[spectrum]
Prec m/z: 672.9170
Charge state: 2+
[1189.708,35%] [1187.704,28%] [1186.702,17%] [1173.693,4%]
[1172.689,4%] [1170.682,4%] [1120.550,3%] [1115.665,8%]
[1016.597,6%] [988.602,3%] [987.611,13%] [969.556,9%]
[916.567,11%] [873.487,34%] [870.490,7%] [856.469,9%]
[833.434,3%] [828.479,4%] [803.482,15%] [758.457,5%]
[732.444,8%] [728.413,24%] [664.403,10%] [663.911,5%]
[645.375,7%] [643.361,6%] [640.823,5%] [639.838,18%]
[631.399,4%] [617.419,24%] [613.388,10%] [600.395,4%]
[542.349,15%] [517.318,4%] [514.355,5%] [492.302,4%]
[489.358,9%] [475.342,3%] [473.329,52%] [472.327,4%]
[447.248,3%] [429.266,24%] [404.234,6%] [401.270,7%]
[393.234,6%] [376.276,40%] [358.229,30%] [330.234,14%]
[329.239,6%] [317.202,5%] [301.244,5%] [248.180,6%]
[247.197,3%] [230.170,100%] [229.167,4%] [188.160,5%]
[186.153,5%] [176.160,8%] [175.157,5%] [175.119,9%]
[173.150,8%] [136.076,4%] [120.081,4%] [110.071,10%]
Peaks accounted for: 376.276 is y1 +K[TMT6plex], 489.358 is y2 +L, 617.419 is y3 +Q, 732.444 is y4 +D, 803.482 is y5 +A, 916.567 is y6 +L, 987.611 is y7 +A, 358.229 is b1 +[TMT6plex]-Q, 429.266 is b2 +A, 542.349 is b3 +L, 613.388 is b4 +A, 728.413 is b5 +D, 856.469 is b6 +Q, 969.556 is b7 +L, 600.395 is y3-NH3, 330.234 is a1, 401.270 is a2, 514.355 is a3, 828.479 is a6, 663.911 is precursor-H2O++, 664.403 is precursor-NH3++, 230.170 is tag ion
Peptide: [TMT6plex]-QALADQLK[TMT6plex] (0.99)
Mods: a TMT 6/10/11-plex tag on the N-terminus and a TMT 6/10/11-plex tag on K8
Chemical formula: C54[13C]8H107N13[15N]2O17
Calculated monoisotopic mass: 1343.8178 Da
Precursor error: +1.2 ppm
Backbone bonds with an ion: 7 of 7
Order taken from the database: none

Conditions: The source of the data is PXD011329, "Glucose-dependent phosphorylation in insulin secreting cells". The biological source of the sample is Rattus norvegicus. Experimental condition: strain: INS-1E; material: cell lysate; medium: Krebs-Ringer bicarbonate HEPES buffer; multiplexed conditions: high glucose 16.7 mM and low glucose 2.5 mM at 5, 30 and 60 min. The peptides come from proteins digested with trypsin. Tandem mass spectra were obtained on LTQ Orbitrap Elite.